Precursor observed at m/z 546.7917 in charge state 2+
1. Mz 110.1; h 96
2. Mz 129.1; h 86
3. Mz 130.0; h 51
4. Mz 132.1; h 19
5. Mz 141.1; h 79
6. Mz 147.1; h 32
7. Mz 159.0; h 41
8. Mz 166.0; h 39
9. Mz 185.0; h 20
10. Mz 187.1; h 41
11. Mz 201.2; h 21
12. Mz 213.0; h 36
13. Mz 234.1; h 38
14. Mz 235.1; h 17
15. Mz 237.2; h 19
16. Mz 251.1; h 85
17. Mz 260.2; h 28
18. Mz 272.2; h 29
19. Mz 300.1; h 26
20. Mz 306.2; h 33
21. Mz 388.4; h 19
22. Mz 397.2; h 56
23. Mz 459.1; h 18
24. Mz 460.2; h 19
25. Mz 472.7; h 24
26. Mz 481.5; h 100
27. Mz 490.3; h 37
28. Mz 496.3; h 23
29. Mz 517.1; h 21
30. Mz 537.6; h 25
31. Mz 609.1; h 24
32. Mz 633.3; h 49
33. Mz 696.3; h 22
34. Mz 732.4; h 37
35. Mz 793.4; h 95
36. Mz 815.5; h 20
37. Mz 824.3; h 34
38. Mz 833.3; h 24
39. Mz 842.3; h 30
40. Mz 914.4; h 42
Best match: LWC(cam)HVHLK - firm
Mods: carbamidomethylation on C3
Molecular formula: C51H77N15O10S
Precursor error: -0.9 ppm
Intensity explained: 44%
Backbone bonds with an ion: 7 of 7
Observed mass: 1091.569 Da
Identified fragments: y1 = 147.1, y2 = 260.2, y3 = 397.2, y4 = 496.3, y5 = 633.3, y6 = 793.4, y7++ = 490.3, b2 = 300.1, b3 = 460.2, b5 = 696.3, b6 = 833.3, y1-H2O = 129.1, a2 = 272.2, precursor-H2O++ = 537.6, imm(H) = 110.1, imm(W) = 159.0

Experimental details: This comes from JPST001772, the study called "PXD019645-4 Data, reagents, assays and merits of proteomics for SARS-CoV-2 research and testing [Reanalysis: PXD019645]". The digestion used trypsin. Tandem mass spectra were obtained on Orbitrap Fusion Lumos. The fragment scans are low resolution (about ±0.5 m/z).